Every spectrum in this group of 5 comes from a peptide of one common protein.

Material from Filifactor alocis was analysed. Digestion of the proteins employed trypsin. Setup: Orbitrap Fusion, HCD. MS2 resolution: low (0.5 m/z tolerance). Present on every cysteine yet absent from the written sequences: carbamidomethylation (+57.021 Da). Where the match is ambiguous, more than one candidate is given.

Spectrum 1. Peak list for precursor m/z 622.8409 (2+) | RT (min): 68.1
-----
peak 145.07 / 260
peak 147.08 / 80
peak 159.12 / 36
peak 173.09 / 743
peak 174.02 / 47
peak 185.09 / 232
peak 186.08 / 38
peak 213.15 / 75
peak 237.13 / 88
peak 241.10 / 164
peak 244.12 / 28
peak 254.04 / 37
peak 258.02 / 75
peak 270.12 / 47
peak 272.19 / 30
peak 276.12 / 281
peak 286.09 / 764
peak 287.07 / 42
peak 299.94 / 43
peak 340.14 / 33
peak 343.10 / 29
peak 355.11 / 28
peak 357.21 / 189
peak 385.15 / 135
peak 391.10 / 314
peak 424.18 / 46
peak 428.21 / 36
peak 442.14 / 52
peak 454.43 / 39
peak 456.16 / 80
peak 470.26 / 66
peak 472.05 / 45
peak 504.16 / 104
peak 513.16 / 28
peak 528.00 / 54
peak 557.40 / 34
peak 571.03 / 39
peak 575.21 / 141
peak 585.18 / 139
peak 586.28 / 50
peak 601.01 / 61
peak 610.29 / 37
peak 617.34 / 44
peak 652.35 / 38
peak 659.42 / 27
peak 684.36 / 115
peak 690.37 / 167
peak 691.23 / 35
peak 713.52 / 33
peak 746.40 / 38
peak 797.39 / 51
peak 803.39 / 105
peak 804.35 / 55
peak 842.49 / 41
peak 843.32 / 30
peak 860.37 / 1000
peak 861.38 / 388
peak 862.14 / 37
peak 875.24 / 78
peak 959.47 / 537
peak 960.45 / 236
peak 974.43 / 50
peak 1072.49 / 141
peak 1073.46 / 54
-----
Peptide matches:
- TALVGLDAIDEK (secure)
Annotated peaks: {"a2": 145.07, "y1": 147.08, "b2": 173.09, "y2": 276.12, "b3": 286.09, "a4": 357.21, "b4": 385.15, "y3": 391.10, "b5-18": 424.18, "b5": 442.14, "y4": 504.16, "y5": 575.21, "b7-18": 652.35, "y6": 690.37, "y6 isotope": 691.23, "y7": 803.39, "y7 isotope": 804.35, "y8": 860.37, "y8 isotope": 861.38, "y9": 959.47, "y9 isotope": 960.45, "y10": 1072.49, "y10 isotope": 1073.46}

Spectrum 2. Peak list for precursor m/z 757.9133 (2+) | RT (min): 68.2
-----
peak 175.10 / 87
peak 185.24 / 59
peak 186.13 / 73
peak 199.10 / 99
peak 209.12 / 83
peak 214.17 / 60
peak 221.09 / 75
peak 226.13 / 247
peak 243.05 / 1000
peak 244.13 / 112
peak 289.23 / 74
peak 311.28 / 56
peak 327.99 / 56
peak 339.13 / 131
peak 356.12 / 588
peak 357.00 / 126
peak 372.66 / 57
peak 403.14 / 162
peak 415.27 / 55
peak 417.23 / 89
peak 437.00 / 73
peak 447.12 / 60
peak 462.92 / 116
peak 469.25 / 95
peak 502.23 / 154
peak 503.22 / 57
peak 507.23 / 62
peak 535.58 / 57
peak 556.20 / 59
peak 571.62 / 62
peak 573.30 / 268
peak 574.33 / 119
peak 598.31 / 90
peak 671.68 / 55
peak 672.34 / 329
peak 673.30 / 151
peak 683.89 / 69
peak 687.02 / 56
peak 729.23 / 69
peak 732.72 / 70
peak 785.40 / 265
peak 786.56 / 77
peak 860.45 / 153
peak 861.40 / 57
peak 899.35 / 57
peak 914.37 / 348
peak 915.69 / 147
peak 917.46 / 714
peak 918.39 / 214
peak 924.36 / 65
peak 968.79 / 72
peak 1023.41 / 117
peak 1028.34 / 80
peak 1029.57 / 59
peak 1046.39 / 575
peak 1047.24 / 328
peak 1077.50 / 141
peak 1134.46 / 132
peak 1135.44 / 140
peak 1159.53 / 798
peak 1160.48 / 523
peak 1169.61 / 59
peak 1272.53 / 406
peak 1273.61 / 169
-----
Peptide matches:
- NQILEGTGSIVIDR (secure)
Annotated peaks: {"y1": 175.10, "b2-17": 226.13, "b2": 243.05, "a3": 327.99, "b3-17": 339.13, "b3": 356.12, "b3 isotope": 357.00, "y3": 403.14, "b4": 469.25, "y4": 502.23, "y4 isotope": 503.22, "b5 or y5-17": 598.31, "y8": 860.45, "y8 isotope": 861.40, "y9-18": 899.35, "y9": 917.46, "y9 isotope": 918.39, "y10": 1046.39, "y10 isotope": 1047.24, "y11": 1159.53, "y11 isotope": 1160.48, "y12": 1272.53, "y12 isotope": 1273.61}

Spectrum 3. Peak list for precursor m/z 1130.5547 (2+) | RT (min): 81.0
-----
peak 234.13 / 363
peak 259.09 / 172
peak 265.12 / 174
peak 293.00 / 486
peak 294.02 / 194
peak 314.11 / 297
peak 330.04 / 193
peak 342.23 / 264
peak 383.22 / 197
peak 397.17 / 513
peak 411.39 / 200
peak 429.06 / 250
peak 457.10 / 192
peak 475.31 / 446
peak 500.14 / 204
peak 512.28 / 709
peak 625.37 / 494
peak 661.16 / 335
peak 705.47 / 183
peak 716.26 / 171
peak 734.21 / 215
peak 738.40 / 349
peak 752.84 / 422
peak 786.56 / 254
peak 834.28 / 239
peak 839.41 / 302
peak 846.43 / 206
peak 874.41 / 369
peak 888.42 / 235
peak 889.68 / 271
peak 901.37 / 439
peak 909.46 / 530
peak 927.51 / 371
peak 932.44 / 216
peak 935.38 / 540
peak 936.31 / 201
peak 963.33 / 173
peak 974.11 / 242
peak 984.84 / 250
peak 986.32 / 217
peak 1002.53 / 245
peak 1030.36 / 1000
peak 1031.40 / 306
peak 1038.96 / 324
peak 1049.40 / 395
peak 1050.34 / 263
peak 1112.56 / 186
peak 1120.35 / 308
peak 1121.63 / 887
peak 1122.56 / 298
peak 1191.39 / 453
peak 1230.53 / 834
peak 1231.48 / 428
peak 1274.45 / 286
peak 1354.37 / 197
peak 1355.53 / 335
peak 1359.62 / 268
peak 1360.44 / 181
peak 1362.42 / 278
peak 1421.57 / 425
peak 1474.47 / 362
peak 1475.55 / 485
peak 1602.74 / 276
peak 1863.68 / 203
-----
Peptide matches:
- IAEESQKDEPFFTIIDYSK (secure)
Annotated peaks: {"y2": 234.13, "b3": 314.11, "y3": 397.17, "y4": 512.28, "y5": 625.37, "y6": 738.40, "b7": 786.56, "y7": 839.41, "b8": 901.37, "y15(2+)": 909.46, "b16(2+)": 932.44, "y16(2+)": 974.11, "y8": 986.32, "a9": 1002.53, "b9": 1030.36, "b9 isotope": 1031.40, "y17(2+)": 1038.96, "prec-18(2+)": 1121.63, "y10": 1230.53, "y10 isotope": 1231.48, "b11": 1274.45, "y11": 1359.62, "y11 isotope": 1360.44, "b12": 1421.57, "y12": 1474.47, "y13": 1602.74, "b16": 1863.68}

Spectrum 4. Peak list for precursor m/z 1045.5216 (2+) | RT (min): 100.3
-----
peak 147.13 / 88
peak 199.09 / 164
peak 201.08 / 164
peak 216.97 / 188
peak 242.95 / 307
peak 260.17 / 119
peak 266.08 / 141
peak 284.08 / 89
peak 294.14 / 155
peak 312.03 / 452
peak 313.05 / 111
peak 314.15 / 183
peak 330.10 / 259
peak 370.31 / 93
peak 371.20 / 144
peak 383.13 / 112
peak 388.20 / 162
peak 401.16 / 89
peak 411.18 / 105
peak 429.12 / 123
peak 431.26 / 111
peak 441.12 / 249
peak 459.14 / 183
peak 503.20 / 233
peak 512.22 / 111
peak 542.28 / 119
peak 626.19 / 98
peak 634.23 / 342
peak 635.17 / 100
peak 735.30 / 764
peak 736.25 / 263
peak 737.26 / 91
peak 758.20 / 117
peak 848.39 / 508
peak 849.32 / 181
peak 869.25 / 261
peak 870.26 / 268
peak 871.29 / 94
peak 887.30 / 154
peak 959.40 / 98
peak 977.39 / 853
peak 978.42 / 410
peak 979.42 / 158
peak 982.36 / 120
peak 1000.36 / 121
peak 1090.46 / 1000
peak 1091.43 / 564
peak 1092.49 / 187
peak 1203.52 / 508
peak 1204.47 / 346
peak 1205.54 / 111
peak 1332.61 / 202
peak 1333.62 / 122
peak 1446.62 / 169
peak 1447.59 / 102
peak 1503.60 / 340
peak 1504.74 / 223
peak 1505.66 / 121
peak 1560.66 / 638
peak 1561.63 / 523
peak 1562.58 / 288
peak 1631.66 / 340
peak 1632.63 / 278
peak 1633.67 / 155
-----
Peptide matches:
- ESLEAGGNEIIELTMDQLK (secure)
Annotated peaks: {"y1": 147.13, "b2-18": 199.09, "b2": 216.97, "y2": 260.17, "b3-18": 312.03, "b3": 330.10, "y3": 388.20, "b4-18": 441.12, "b4": 459.14, "y4": 503.20, "b5-18": 512.22, "b7-18": 626.19, "y5": 634.23, "y5 isotope": 635.17, "y6": 735.30, "y6 isotope": 736.25, "b8": 758.20, "y7": 848.39, "y7 isotope": 849.32, "b9-18": 869.25, "b9-17": 870.26, "b9-17 isotope": 871.29, "b9": 887.30, "y8-18": 959.40, "y8": 977.39, "y8 isotope": 978.42, "b10-18": 982.36, "b10": 1000.36, "y9": 1090.46, "y9 isotope": 1091.43, "y10": 1203.52, "y10 isotope": 1204.47, "y11": 1332.61, "y11 isotope": 1333.62, "y12": 1446.62, "y12 isotope": 1447.59, "y13": 1503.60, "y13 isotope": 1504.74, "y14": 1560.66, "y14 isotope": 1561.63, "y15": 1631.66, "y15 isotope": 1632.63}

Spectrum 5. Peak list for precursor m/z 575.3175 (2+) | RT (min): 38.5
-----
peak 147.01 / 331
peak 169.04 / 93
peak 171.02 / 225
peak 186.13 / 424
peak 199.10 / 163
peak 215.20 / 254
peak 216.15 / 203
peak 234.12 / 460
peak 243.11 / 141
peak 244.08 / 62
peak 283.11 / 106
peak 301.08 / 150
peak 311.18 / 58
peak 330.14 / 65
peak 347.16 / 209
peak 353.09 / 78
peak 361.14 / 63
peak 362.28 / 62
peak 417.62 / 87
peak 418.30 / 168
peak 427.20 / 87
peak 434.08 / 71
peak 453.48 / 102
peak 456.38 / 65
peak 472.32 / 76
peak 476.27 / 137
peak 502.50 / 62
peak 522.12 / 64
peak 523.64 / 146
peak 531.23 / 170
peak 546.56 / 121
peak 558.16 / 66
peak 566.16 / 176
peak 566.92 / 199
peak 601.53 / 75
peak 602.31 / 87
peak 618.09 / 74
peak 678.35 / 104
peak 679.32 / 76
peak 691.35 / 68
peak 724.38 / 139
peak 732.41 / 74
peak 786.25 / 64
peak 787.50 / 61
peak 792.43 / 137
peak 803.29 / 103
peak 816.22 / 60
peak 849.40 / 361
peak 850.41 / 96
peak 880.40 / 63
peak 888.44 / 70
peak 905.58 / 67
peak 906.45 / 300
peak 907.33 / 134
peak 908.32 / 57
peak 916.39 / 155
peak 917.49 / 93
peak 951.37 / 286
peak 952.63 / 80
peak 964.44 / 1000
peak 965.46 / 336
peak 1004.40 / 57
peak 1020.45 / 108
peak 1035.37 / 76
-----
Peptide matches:
- GKDGNFIAISK (secure)
Annotated peaks: {"y1": 147.01, "b2-17": 169.04, "b2": 186.13, "y2": 234.12, "b3-18": 283.11, "b3": 301.08, "y3": 347.16, "y4": 418.30, "y5": 531.23, "prec-18(2+)": 566.16, "y6": 678.35, "b7": 732.41, "b8-17": 786.25, "y7": 792.43, "b8": 803.29, "y8": 849.40, "y8 isotope": 850.41, "a9": 888.44, "b9": 916.39, "b9 isotope": 917.49, "y9": 964.44, "y9 isotope": 965.46}

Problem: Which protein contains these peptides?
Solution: Amidinotransferase family protein (HMPREF0389_00349, D6GRZ3).

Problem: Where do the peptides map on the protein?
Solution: IAEESQKDEPFFTIIDYSK (114-132), NQILEGTGSIVIDR (137-150), TALVGLDAIDEK (204-215), ESLEAGGNEIIELTMDQLK (222-240), GKDGNFIAISK (251-261).

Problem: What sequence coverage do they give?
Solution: covered=75; length=305 residues; coverage=25%